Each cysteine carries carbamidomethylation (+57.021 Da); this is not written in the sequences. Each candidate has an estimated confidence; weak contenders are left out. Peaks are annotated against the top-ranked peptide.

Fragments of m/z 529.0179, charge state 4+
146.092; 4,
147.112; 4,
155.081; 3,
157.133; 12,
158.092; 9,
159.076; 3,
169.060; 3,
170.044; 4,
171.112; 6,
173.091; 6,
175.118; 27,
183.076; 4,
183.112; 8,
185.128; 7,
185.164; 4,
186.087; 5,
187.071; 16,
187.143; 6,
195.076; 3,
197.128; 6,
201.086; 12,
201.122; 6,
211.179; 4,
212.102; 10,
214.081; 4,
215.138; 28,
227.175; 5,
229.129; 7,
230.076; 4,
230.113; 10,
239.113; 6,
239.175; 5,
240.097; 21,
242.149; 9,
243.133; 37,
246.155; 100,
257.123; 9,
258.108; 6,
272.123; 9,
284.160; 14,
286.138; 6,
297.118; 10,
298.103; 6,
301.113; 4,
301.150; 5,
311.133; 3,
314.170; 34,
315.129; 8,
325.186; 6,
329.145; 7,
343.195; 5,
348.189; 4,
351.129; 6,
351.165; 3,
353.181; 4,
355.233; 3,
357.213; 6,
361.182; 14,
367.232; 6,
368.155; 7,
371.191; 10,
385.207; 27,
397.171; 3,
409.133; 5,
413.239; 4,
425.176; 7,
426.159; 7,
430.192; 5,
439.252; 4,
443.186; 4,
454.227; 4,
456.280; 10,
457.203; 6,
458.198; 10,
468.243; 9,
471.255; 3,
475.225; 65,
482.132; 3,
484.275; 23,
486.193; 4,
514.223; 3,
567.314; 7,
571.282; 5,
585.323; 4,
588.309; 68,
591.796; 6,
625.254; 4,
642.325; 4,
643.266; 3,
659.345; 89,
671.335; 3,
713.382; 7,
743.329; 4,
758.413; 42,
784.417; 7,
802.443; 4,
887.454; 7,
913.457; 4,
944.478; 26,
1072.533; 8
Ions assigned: 175.118: y1 | 246.155: y2 | 361.182: y3 | 475.225: y4 | 588.309: y5 | 659.345: y6 | 758.413: y7 | 887.454: y8 | 944.478: y9 | 1072.533: y10 | 243.133: b2 | 314.170: b3 | 385.207: b4 | 484.275: b5 | 585.323: b6 | 713.382: b7 | 784.417: b8 | 913.457: b9 | 158.092: y1-NH3 | 229.129: y2-NH3 | 458.198: y4-NH3 | 571.282: y5-NH3 | 591.796: y11-H2O 2+ | 567.314: b6-H2O | 215.138: a2 | 357.213: a4 | 456.280: a5 | 157.133: int(AL-CO) | 159.076: int(GE-CO) | 169.060: int(GE-H2O) | 171.112: int(AV) | 173.091: int(EA-CO) | 183.076: int(EA-H2O) | 183.112: int(VT-H2O) | 185.128: int(AL) | 186.087: int(QG) | 187.071: int(GE) | 201.086: int(EA) | 201.122: int(VT) | 212.102: int(TQ-H2O) | 230.076: int(ND) | 230.113: int(TQ) | 240.097: int(EQ-H2O) | 242.149: int(AAV) | 257.123: int(QQ) | 258.108: int(EQ) | 272.123: int(EAA) | 286.138: int(GEV) | 297.118: int(QGE-H2O) | 301.113: int(NDA) | 301.150: int(TQA) | 311.133: int(QAE-H2O) | 315.129: int(QGE) | 329.145: int(QAE) | 343.195: int(AAVT) | 371.191: int(EAAV) | 413.239: int(EVAL) | 430.192: int(TQAE) | 443.186: int(EQQG) | 457.203: int(QAEQ)
What it could be:
1) LEAAVTQAEQQGEVALNDAR: high
Molecular formula: C87H145N27O34; Calculated monoisotopic mass: 2112.0447 Da; Explained intensity: 83%; Measured neutral mass: 2112.042 Da; Residues whose order the peaks leave open: L1-E2

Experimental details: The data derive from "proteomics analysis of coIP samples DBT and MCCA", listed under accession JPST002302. The sample was prepared from Mus musculus. Experimental condition: genotype: wild type; treatment: anti-MCCA antibody pull-down. The digest was prepared with trypsin. These are HCD spectra acquired on Q Exactive.